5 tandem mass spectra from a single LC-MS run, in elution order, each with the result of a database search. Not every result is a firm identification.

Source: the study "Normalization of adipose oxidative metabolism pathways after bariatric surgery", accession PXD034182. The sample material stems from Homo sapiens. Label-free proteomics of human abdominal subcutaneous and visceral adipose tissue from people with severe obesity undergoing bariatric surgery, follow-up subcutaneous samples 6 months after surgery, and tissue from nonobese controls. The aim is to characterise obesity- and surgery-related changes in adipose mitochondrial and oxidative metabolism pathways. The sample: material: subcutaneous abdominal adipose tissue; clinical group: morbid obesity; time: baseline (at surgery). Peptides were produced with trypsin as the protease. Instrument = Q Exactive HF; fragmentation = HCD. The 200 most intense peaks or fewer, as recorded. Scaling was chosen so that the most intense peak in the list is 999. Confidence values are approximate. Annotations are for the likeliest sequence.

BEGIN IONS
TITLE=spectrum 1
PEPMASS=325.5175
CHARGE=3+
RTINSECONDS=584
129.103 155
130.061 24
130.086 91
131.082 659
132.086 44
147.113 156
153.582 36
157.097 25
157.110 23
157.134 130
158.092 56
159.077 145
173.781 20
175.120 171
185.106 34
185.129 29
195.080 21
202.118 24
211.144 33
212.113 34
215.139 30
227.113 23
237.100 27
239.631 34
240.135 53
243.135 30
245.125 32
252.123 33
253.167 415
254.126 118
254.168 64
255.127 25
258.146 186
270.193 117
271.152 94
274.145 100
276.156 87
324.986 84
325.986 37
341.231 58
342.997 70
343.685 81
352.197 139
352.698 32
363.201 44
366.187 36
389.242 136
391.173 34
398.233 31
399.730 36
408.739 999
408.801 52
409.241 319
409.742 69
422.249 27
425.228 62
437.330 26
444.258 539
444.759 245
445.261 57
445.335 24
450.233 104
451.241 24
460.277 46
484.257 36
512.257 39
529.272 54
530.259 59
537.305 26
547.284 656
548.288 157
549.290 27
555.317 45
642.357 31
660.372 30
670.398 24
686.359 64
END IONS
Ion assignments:
408.739,y7++
131.082,a2
547.284,y5
444.258,y8++
409.241,y7++ isotope
444.759,y8++ isotope
175.120,y1
548.288,y5 isotope
159.077,b2
352.197,y6++
157.134,int AL-CO
270.193,int LR
450.233,y4
274.145,y5++
343.685,y6-NH3++
409.742,y7++ 2nd isotope
686.359,y6-NH3
530.259,y5-NH3
341.231,int ALR
445.261,y8++ 2nd isotope
158.092,y1-NH3
529.272,y5-H2O
363.201,y3
132.086,a2 isotope
399.730,y7-H2O++
245.125,y2-NH3
352.698,y6++ isotope
185.129,int AL
549.290,y5 2nd isotope
157.110,y1-H2O
Match: SALRPSTSR [near certain, 99%]
Mods: none; Error: +0.2 ppm; Intensity explained: 65%

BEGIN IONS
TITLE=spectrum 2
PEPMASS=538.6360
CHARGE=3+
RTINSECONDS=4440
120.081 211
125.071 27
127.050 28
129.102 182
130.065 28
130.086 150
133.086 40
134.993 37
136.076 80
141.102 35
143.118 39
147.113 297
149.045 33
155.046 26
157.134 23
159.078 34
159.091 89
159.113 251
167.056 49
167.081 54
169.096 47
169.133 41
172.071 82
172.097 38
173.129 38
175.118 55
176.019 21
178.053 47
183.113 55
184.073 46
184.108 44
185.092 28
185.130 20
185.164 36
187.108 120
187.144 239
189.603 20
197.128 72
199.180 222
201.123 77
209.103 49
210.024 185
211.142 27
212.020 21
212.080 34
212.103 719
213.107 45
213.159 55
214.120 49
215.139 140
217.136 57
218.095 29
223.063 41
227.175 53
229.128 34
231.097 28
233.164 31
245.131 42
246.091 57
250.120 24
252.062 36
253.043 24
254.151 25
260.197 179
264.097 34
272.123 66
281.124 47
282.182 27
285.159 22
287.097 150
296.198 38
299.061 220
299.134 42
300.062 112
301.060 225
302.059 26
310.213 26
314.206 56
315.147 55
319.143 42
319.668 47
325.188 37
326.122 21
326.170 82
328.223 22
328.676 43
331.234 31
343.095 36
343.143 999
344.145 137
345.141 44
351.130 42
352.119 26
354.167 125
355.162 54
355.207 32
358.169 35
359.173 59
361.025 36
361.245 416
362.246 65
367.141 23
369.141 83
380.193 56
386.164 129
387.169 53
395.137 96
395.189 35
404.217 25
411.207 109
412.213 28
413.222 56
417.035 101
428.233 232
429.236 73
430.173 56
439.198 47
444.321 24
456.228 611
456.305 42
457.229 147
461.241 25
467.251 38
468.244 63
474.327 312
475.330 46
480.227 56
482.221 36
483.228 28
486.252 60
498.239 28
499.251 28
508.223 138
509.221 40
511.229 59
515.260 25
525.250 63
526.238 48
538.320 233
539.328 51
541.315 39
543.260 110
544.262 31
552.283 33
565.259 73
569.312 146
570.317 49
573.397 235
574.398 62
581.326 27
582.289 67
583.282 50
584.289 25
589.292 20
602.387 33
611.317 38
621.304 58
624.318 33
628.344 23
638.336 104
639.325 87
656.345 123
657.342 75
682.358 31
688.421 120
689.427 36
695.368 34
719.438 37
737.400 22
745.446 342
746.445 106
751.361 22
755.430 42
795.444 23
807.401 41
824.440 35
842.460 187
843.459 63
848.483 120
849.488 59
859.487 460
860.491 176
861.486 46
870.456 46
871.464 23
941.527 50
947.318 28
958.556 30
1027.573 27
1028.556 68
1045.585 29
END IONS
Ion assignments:
343.143,b3
212.103,b2
456.228,b4
859.487,y8
361.245,y3
745.446,y7
474.327,y4
147.113,y1
159.113,int SV-CO
187.144,int IT-CO
573.397,y5
428.233,a4
199.180,int II-CO
842.460,y8-NH3
129.102,y1-H2O
260.197,y2
860.491,y8 isotope
287.097,int NGD
130.086,y1-NH3
457.229,b4 isotope
569.312,b5
215.139,int IT
344.145,b3 isotope
386.164,int VNGD
656.345,b6
187.108,int SV
688.421,y6
746.445,y7 isotope
638.336,b6-H2O
172.071,int NG
201.123,int IS
657.342,b6 isotope
429.236,int DVIT
197.128,int IT-H2O
1028.556,y10-NH3
272.123,int GDV
362.246,y3 isotope
843.459,y8-NH3 isotope
574.398,y5 isotope
359.173,int NMI
217.136,int MI-CO
246.091,int NM
314.206,int IIS
315.147,a3
183.113,int IS-H2O
213.159,int VI
227.175,int II
387.169,int VNGD isotope
941.527,y9-NH3
570.317,b5 isotope
214.120,int VN
169.096,int SV-H2O
439.198,b4-NH3
475.330,y4 isotope
213.107,b2 isotope
184.108,a2
245.131,int MI
541.315,a5
296.198,int IIS-H2O
173.129,int IS-CO
185.164,int VI-CO
689.427,y6 isotope
358.169,int SVNG
552.283,b5-NH3
958.556,y9
1045.585,y10
218.095,int NM-CO
1027.573,y10-H2O
310.213,int ITI-H2O
628.344,a6
328.223,int ITI
737.400,b7-H2O
Match: PNMIISVNGDVITIK [near certain, 99%]
Mods: none; Error: +0.2 ppm; Intensity explained: 61%

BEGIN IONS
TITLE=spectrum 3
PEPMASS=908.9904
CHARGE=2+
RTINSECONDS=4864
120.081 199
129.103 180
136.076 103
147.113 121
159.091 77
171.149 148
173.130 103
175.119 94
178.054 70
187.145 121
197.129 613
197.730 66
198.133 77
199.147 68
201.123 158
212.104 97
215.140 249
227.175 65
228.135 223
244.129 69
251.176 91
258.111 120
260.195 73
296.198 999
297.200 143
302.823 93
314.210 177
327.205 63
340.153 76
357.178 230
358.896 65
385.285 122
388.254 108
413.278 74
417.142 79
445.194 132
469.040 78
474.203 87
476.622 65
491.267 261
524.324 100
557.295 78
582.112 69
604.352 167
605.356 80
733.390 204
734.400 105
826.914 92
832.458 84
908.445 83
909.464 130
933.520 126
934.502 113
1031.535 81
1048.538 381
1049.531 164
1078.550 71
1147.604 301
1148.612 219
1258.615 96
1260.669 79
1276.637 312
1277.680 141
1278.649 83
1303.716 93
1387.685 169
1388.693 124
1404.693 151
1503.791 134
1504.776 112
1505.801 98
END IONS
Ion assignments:
296.198,b3-H2O
197.129,b2-H2O
1048.538,y10
1276.637,y12
1147.604,y11
491.267,y5
215.140,b2
357.178,int VQE
228.135,int VQ
1148.612,y11 isotope
733.390,y7
129.103,y1-H2O
314.210,b3
1387.685,y13-NH3
604.352,y6
201.123,int TV
1404.693,y13
171.149,int VV-CO
297.200,b3-H2O isotope
1503.791,y14
445.194,int EVDT
933.520,y9
1388.693,y13-NH3 isotope
385.285,a4
187.145,a2
147.113,y1
258.111,int QE
388.254,y4
173.130,int TV-CO
1258.615,y12-H2O
832.458,y8
605.356,y6 isotope
198.133,b2-H2O isotope
413.278,b4
260.195,y2
199.147,int VV
327.205,int VVQ
Match: ITVVQEVDTVEICGALK [near certain, 99%]
Mods: none; Error: +0.6 ppm; Intensity explained: 69%

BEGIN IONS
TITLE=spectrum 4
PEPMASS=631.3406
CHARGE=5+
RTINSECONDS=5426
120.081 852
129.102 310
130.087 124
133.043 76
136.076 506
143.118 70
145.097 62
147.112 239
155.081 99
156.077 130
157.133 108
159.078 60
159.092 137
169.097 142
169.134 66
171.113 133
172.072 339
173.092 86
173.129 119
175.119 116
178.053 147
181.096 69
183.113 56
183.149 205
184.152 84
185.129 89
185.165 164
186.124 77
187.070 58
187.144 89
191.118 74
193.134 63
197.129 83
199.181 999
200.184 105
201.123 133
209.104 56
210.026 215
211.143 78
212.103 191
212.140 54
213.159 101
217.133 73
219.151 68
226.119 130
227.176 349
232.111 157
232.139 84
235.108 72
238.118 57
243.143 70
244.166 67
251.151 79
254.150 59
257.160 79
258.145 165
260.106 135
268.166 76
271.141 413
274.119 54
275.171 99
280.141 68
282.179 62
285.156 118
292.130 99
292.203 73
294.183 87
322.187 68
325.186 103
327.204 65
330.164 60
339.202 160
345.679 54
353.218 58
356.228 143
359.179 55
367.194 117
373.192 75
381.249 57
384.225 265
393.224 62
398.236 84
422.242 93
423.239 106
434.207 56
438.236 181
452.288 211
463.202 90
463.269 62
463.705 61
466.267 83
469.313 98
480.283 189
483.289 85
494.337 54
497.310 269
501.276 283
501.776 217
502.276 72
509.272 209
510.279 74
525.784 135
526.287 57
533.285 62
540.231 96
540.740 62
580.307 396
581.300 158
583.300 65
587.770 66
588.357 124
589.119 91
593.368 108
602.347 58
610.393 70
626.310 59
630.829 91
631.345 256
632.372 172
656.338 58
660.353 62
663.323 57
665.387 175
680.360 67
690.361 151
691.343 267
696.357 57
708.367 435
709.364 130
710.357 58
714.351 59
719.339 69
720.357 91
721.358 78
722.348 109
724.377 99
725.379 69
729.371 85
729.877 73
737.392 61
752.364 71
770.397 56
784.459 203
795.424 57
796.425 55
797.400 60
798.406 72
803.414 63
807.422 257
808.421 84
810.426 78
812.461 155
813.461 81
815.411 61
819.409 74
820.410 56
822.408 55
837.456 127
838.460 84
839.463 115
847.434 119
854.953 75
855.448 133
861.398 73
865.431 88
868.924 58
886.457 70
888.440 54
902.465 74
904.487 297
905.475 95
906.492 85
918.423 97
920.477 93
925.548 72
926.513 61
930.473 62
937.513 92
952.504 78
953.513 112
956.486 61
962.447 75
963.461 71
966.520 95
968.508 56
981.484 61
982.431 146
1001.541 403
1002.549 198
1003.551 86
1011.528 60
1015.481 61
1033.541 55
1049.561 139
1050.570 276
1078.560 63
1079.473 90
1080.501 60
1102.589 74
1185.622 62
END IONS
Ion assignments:
199.181,a2
120.081,Imm-F
136.076,Imm-Y
708.367,y6
271.141,int GNV
1001.541,y9
580.307,y5
227.176,b2
172.072,int GN
129.102,y1-H2O
904.487,y8
501.276,y9++
497.310,b5
691.343,y18+++
384.225,int LGNV
807.422,y7
147.112,y1
501.776,y9++ isotope
509.272,y4
1002.549,y9 isotope
480.283,b5-NH3
438.236,y3
258.145,y2-NH3
185.165,int VL-CO
232.111,int VC(cam)-CO
260.106,int VC(cam)
171.113,int LG
709.364,y6 isotope
130.087,y1-NH3
847.434,y15-NH3++
285.156,int LGN
593.368,b6-NH3
157.133,int LA-CO
200.184,a2 isotope
325.186,int PVQ
213.159,int VL
275.171,y2
292.130,int YQ
469.313,a5
422.242,int PPVQ
185.129,int LA
294.183,int PPV
1003.551,y9 2nd isotope
398.236,b4
808.421,y7 isotope
197.129,int PV
257.160,y2-H2O
952.504,b17++
186.124,int GK
133.043,Imm-C(cam)
373.192,int LVC(cam)
1102.589,y10
510.279,y4 isotope
502.276,y9++ 2nd isotope
235.108,int AY
610.393,b6
143.118,int LG-CO
169.134,int PV-CO
327.204,int NVL
815.411,y21+++
795.424,b14++
Match: LLGNVLVC(cam)VLAH(ox)HFGKEFTPPVQAAYQK [long shot, 35%]; or LLGNVLVC(cam)VLAHH(ox)FGKEFTPPVQAAYQK [long shot, 35%]

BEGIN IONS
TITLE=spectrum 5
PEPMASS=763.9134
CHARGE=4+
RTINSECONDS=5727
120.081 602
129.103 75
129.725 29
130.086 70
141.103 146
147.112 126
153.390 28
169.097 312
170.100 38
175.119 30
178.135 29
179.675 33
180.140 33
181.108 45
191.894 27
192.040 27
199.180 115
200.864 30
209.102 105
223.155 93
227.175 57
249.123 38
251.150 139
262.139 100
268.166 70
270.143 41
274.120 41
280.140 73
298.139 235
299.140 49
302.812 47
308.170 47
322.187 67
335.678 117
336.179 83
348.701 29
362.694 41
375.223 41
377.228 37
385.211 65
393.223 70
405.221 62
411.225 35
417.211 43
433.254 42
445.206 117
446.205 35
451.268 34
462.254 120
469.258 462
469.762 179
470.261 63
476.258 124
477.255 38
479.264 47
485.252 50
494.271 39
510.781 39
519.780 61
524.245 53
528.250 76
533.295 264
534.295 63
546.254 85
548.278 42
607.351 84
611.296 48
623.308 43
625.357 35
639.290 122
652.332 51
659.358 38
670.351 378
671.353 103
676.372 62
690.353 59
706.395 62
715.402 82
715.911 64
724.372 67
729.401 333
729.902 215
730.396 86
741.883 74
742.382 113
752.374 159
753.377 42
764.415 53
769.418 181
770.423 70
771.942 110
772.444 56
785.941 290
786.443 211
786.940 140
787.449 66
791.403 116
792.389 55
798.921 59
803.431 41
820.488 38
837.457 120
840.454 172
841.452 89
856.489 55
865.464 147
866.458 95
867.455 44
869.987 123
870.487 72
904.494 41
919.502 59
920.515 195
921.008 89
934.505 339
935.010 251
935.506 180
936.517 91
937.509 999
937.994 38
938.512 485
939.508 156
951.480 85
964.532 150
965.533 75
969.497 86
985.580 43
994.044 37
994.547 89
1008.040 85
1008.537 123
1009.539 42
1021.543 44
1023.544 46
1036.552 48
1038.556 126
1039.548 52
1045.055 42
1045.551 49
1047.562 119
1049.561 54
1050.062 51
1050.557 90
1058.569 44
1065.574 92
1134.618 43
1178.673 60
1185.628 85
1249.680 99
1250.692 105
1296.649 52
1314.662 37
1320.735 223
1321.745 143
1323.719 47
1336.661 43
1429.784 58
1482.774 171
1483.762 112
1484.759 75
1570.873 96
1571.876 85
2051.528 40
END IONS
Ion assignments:
937.509,y9
120.081,Imm-F
938.512,y9 isotope
469.258,y9++
670.351,y6
934.505,b17++
729.401,b13++
169.097,int PA
785.941,b14++
533.295,y5
935.010,b17++ isotope
298.139,int PAE
1320.735,b12
729.902,b13++ isotope
786.443,b14++ isotope
769.418,y7
935.506,b17++ 2nd isotope
469.762,y9++ isotope
840.454,y8
752.374,b6
939.508,y9 2nd isotope
964.532,b8
865.464,b7
141.103,int PA-CO
1321.745,b12 isotope
786.940,b14++ 2nd isotope
251.150,int HL
1038.556,y10
147.112,y1
476.258,int PAVHA
869.987,b16++
1008.537,b18++ isotope
639.290,b5
462.254,y4
1047.562,b9-H2O
335.678,y6++
445.206,int PAEF
199.180,a2
742.382,y14++ isotope
209.102,int AH
671.353,y6 isotope
262.139,y2
1570.873,b14
223.155,int HL-CO
1065.574,b9
1050.557,b19-H2O++ 2nd isotope
841.452,y8 isotope
1185.628,y11
1571.876,b14 isotope
546.254,int PAEFT
1008.040,b18++
336.179,y6++ isotope
965.533,b8 isotope
129.103,y1-H2O
741.883,y14++
280.140,int AAH
870.487,b16++ isotope
268.166,int PAV
130.086,y1-NH3
393.223,int LAAH
770.423,y7 isotope
322.187,int AHL
787.449,b14++ 3rd isotope
385.211,y7++
470.261,y9++ 2nd isotope
534.295,y5 isotope
405.221,int PAVH
519.780,y10++
919.502,y9-H2O
227.175,b2
1049.561,b19-H2O++
1296.649,y12-H2O
1050.062,b19-H2O++ isotope
299.140,int PAE isotope
1045.551,y20++ isotope
1036.552,y20-NH3++
611.296,a5
308.170,int AVH
479.264,b4
181.108,int AH-CO
1058.569,b19++
417.211,int FTPA
1045.055,y20++
753.377,b6 isotope
270.143,int TPA
375.223,y3
274.120,int C(cam)L
510.781,y10-H2O++
170.100,int PA isotope
249.123,int FT
937.994,y18++
1314.662,y12
625.357,b11++
446.205,int PAEF isotope
411.225,int LPAE
451.268,a4
Match: LLS(fo)HC(cam)LLVTLAAHLPAEFTPAVHASLDK [likely, 75%]; or (fo)-LLSHC(cam)LLVTLAAHLPAEFTPAVHASLDK [long shot, 10%]